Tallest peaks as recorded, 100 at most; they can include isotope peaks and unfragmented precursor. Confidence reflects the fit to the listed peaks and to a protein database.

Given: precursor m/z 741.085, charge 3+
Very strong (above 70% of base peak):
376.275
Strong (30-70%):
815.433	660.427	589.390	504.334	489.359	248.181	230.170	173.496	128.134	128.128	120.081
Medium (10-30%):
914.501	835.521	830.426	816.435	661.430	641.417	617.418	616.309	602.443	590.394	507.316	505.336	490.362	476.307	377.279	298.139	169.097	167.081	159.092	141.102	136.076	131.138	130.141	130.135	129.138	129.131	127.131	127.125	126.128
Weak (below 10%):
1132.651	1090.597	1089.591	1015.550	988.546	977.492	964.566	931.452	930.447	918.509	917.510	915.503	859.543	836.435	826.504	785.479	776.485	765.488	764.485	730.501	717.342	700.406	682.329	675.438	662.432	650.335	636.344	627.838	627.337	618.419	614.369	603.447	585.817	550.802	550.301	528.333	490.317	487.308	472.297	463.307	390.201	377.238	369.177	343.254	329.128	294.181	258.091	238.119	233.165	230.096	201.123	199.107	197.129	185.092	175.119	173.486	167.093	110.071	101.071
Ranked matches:
* [+229.1629]-FVLAPC[+57.0215]ATPAEAFIQK[+229.1629]	0.99
Modifications: a TMT 6/10/11-plex tag on the N-terminus, carbamidomethylation on C6 and a TMT 6/10/11-plex tag on K16
Molecular formula: C98[13C]8H167N21[15N]2O26S
Theoretical neutral mass: 2220.2382 Da
Explained intensity: 59%
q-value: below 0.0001
Measured neutral mass: 2220.233 Da
Ion assignments: 376.275 y1, 660.427 b4, 230.170 intact tag, 120.081 imm(F), 128.134 reporter ion, 128.128 reporter ion, 504.334 y2, 589.390 b3, 126.128 reporter ion, 130.141 reporter ion, 661.430 b4+i, 127.131 reporter ion, 127.125 reporter ion, 130.135 reporter ion, 129.131 reporter ion, 129.138 reporter ion, 131.138 reporter ion, 617.418 y3, 914.501 y15-NH3²⁺, 298.139 int(PAE), 377.279 y1+i, 590.394 b3+i, 835.521 y5, 476.307 b2, 505.336 y2+i, 1089.591 b8, 764.485 y4, 1132.651 y8, 487.308 y2-NH3, 369.177 int(PAEA), 988.546 b7, 1090.597 b8+i, 377.238 b1, 662.432 b4+2i, 917.510 b6, 329.128 int(APC[+57.0215]), 101.071 imm(Q), 618.419 y3+i, 964.566 y6, 765.488 y4+i, 918.509 b6+i
Likely interfering peptide: [+229.1629]-LELDDVTSNM[+15.9949]EQIIK[+229.1629]/3 at m/z 741.40, with 472.297 b2, 489.359 y2, 602.443 y3, 700.406 b4, 730.501 y4, 815.433 b5, 859.543 y5, 1015.550 b7

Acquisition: The sample was prepared from Sus scrofa domesticus. Protease used: trypsin. MS/MS on Orbitrap Fusion, fragmentation by HCD.